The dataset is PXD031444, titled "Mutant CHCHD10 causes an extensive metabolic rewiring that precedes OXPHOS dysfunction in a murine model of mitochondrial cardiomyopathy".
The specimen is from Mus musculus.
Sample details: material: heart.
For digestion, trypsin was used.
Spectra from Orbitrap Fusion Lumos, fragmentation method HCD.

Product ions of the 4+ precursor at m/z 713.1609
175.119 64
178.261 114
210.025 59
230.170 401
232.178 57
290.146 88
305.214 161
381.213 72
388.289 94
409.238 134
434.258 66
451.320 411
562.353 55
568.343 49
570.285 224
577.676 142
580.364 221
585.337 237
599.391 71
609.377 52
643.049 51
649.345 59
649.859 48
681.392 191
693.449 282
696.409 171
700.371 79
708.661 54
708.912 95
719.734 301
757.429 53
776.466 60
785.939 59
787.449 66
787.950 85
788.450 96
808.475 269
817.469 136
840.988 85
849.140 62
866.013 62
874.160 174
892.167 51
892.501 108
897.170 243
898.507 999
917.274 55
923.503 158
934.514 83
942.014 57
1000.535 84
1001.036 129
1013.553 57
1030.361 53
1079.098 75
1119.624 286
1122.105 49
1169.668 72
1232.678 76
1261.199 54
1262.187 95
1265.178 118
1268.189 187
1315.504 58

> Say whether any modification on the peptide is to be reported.
Yes. On the peptide: a TMTpro tag on the N-terminus, a TMTpro tag on K2, a TMTpro tag on K7 and a TMTpro tag on K14.

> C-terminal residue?
Lysine, symbol K.

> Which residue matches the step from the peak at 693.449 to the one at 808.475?
Spacing 115.026 -> aspartate (D), residue mass 115.027.

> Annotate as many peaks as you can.
y1+ (451.320) | y2+ (580.364) | y3+ (693.449) | y4+ (808.475) | y5+ (923.503) | y7+ (1119.624) | y8++ (776.466) | y9++ (840.988) | y10++ (898.507) | y11++ (942.014) | b1+ (434.258) | b5+ (1169.668) | b5++ (585.337) | b6++ (649.859) | b7++ (866.013) | b7+++ (577.676) | b9+++ (643.049) | b10+++ (681.392) | b11++ (1079.098) | b11+++ (719.734) | b12+++ (757.429) | y2-H2O+ (562.353) | prec-H2O++++ (708.661) | prec-NH3++++ (708.912) | intact tag (305.214)

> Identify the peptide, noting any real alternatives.
[+304.2071]-EK[+304.2071]TSDEK[+304.2071]PVDDIEK[+304.2071], 0.99

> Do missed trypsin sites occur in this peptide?
The number of missed sites is 1: after K2.

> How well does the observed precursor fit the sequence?
Computed m/z 713.1617, giving -1.1 ppm error.